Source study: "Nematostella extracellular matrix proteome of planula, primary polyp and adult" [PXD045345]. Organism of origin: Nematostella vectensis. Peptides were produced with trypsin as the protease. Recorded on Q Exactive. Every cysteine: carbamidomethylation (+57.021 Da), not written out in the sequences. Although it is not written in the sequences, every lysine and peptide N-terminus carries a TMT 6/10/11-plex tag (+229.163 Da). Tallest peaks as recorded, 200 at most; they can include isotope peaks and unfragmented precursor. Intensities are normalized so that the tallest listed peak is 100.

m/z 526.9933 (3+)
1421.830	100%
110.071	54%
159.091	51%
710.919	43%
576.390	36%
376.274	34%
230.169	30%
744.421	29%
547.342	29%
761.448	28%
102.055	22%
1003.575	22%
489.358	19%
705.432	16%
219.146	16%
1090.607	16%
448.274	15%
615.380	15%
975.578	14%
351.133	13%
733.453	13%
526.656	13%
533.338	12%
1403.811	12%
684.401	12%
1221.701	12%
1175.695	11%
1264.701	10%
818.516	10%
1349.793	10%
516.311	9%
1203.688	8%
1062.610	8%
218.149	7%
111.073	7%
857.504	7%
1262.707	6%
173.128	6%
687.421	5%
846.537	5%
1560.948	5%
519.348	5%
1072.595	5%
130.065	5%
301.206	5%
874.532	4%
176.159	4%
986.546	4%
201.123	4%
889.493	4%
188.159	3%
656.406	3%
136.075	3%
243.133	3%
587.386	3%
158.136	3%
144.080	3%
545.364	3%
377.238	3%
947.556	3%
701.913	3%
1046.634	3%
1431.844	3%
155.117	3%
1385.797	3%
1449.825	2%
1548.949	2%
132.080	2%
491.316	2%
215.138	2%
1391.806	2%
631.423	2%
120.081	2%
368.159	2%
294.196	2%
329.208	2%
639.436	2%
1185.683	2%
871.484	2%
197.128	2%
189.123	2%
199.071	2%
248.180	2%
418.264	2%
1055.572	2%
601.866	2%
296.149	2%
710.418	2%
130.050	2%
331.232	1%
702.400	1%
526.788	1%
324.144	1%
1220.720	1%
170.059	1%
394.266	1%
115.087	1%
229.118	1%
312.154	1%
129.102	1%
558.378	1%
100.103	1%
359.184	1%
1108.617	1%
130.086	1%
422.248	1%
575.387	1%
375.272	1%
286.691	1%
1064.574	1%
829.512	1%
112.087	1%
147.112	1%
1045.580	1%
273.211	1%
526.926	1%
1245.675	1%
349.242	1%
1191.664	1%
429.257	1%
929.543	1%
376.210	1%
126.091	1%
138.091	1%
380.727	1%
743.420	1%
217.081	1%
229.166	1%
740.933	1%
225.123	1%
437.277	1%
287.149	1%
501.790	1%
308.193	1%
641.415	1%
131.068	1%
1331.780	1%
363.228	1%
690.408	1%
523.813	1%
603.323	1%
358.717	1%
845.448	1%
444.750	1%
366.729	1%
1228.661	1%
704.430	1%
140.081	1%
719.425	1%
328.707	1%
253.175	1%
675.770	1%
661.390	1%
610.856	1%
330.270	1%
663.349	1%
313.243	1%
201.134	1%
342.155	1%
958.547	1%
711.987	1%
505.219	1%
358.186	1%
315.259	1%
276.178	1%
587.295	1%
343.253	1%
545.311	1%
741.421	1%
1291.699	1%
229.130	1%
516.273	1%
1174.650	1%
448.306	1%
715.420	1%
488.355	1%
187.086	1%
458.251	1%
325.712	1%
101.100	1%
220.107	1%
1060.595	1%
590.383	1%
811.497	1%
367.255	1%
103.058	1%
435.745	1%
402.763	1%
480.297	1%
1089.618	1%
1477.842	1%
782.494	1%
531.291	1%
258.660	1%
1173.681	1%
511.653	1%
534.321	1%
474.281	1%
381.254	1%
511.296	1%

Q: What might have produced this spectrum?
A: FRVELESLK [99%]

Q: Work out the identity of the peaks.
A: 576.390 is y3, 376.274 is y1, 230.169 is whole tag, 744.421 is b4-NH3, 761.448 is b4, 102.055 is E immonium, 1003.575 is b6, 489.358 is y2, 705.432 is y4, 1090.607 is b7, 615.380 is b3-NH3, 975.578 is a6, 733.453 is a4, 533.338 is b2, 1175.695 is a8, 818.516 is y5, 516.311 is b2-NH3, 1203.688 is b8, 1062.610 is a7, 857.504 is b5-NH3, 687.421 is y4-H2O, 846.537 is a5, 1072.595 is b7-H2O, 874.532 is b5, 986.546 is b6-NH3, 377.238 is b1, 947.556 is y6, 1046.634 is y7, 120.081 is F immonium, 1185.683 is b8-H2O, 601.866 is y8^2+, 558.378 is y3-H2O, 112.087 is R-NH3 immonium, 349.242 is a1, 429.257 is b5-NH3^2+, 929.543 is y6-H2O, 308.193 is b3-NH3^2+, 523.813 is y7^2+, 103.058 is E immonium isotope, 258.660 is b2-NH3^2+, 474.281 is y6^2+

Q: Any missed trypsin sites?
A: Number missed: 1, directly after R2.